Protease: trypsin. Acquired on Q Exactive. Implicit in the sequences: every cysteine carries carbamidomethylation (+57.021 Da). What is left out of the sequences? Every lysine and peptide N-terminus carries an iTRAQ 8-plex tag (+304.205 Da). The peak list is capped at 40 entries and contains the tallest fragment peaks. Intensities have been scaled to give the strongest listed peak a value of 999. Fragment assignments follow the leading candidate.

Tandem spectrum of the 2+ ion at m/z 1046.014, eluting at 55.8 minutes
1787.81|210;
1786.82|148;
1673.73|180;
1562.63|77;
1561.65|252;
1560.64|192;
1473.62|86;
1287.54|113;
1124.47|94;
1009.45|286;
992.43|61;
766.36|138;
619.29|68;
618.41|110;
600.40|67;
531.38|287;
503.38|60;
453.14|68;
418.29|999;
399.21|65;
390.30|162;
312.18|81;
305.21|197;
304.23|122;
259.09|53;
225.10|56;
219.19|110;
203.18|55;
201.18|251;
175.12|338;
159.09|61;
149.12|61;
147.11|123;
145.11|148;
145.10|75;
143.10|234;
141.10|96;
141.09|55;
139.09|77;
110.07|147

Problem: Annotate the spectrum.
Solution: y1 = 175.12; y2 = 312.18; y3 = 399.21; y5 = 619.29; y6 = 766.36; y8 = 1009.45; y9 = 1124.47; y10 = 1287.54; y11 = 1473.62; y12 = 1560.64; y13 = 1673.73; b1 = 418.29; b2 = 531.38; b3 = 618.41; y8-NH3 = 992.43; b3-H2O = 600.40; a1 = 390.30; a2 = 503.38; int SH = 225.10; Imm-H = 110.07; Imm-W = 159.09; y12 M+1 = 1561.65

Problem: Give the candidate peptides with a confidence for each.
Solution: LISWYDNEFGYSHR, probability 0.99